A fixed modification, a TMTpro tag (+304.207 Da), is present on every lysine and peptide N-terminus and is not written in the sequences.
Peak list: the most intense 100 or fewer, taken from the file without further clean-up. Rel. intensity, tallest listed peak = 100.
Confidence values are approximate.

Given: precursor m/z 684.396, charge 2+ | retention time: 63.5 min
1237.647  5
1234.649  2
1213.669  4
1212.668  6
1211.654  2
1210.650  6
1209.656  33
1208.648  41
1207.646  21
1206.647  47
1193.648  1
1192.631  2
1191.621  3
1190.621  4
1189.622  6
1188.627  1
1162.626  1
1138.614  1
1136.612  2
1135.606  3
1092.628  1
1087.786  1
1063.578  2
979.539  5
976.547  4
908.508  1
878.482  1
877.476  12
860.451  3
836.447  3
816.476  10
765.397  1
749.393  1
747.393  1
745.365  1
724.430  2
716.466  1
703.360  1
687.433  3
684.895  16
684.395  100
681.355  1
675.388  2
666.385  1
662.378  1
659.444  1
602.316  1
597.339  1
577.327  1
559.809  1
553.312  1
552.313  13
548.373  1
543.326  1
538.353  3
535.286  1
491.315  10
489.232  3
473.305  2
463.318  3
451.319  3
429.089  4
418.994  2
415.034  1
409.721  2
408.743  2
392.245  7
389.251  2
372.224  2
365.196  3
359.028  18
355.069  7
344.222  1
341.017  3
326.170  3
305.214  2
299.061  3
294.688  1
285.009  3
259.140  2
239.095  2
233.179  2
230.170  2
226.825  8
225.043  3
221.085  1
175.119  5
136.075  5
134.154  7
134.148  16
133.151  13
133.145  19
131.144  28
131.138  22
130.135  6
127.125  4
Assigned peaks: 684.395 precursor++; 131.144 reporter; 131.138 reporter; 133.145 reporter; 134.148 reporter; 684.895 precursor++ iso1; 552.313 y(4); 133.151 reporter; 877.476 y(7); 491.315 b(2); 816.476 b(5); 392.245 b(1); 134.154 reporter; 130.135 reporter; 175.119 y(1); 136.075 Y immonium; 979.539 b(6); 127.125 reporter; 976.547 y(8); 489.232 internal-PVEY; 326.170 internal-PVE; 687.433 b(4); 463.318 a(2); 860.451 y(7)-NH3; 305.214 cleaved tag; 259.140 y(2)-NH3; 473.305 b(2)-H2O; 675.388 precursor-H2O++; 389.251 y(3); 372.224 y(3)-NH3; 602.316 internal-PVEYL; 878.482 y(7) iso1; 1092.628 b(7); 535.286 y(4)-NH3; 681.355 y(5); 553.312 y(4) iso1; 659.444 a(4); 703.360 internal-PVEYLT
Sequences that fit:
1) SVPVEYLTR (99%)
Formula: C56[13C]7H103N13[15N]2O18; Calculated mass: 1366.7781 Da; Backbone bonds with an ion: 7 of 8; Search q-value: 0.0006; Measured neutral mass: 1366.777 Da; Specificity: one end was not made by the enzyme

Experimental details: Digest: trypsin. Spectra from Orbitrap Fusion Lumos.